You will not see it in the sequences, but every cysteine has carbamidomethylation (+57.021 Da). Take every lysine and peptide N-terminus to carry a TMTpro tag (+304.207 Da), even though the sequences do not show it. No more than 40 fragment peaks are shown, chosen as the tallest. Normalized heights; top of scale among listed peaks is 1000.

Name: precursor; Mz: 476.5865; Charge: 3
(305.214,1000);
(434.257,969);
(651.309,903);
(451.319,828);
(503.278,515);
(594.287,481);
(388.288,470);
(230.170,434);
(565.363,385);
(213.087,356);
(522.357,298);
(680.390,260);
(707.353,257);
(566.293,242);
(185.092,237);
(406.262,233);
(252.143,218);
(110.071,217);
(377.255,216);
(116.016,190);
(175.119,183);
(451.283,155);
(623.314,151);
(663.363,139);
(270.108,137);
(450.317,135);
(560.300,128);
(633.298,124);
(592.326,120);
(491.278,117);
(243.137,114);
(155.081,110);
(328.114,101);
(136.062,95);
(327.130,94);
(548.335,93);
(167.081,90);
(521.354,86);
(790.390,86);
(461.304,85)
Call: ECGPDNK
Confidence: high
Mass error: +0.4 ppm
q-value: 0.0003
Taxon: Homo sapiens
Precursor neutral mass: 1426.738 Da
Fragment ions: 451.319 is y1, 565.363 is y2, 680.390 is y3, 434.257 is b1, 594.287 is b2, 651.309 is b3, 548.335 is y2-NH3, 663.363 is y3-NH3, 633.298 is b3-H2O, 406.262 is a1, 566.293 is a2, 623.314 is a3, 155.081 is int. GP, 185.092 is int. PD-CO, 213.087 is int. PD, 270.108 is int. GPD, 327.130 is int. PDN, 305.214 is intact tag

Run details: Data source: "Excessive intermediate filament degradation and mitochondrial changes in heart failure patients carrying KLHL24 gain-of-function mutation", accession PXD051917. The sample derives from Homo sapiens. Peptides were produced with trypsin as the protease. Instrument = Orbitrap Exploris 480; fragmentation = HCD.